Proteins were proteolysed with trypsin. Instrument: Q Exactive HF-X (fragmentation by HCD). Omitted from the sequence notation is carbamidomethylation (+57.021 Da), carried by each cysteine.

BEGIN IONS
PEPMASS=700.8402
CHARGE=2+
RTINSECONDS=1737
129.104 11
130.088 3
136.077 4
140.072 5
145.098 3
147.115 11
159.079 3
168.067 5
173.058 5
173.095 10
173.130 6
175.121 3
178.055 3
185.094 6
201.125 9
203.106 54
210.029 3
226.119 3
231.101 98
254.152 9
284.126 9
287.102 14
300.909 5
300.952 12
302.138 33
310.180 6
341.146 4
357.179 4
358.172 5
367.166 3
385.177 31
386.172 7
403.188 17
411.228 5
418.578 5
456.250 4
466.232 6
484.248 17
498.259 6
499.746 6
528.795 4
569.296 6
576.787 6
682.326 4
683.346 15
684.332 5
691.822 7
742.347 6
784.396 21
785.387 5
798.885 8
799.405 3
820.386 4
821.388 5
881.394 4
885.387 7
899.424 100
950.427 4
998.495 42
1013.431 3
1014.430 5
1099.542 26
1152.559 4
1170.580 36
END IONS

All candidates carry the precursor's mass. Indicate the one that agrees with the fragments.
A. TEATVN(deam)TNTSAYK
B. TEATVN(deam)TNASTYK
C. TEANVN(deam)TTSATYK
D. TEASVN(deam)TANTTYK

B, sequence TEATVN(deam)TNASTYK. Series b and y, matched ions: 13 for A, 15 for B, 8 for C and 7 for D.

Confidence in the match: high, 95%
Annotation:
y1-18: 129.10
y1-17: 130.09
Y immonium: 136.08
int. AT-28: 145.10
y1: 147.12
int. AS: 159.08
int. AT: 173.10
int. TV-28: 173.13
int. TV: 201.13
a2: 203.11
b2: 231.10
b3-18: 284.13
b3: 302.14
y2: 310.18
b4-18: 385.18
b4: 403.19
y3: 411.23
b5-18: 484.25
y4: 498.26
y9(2+): 499.75
y5: 569.30
y11-18(2+): 576.79
y6: 683.35
y7: 784.40
y8: 899.42
y9: 998.50
y10: 1099.54
y11-18: 1152.56
y11: 1170.58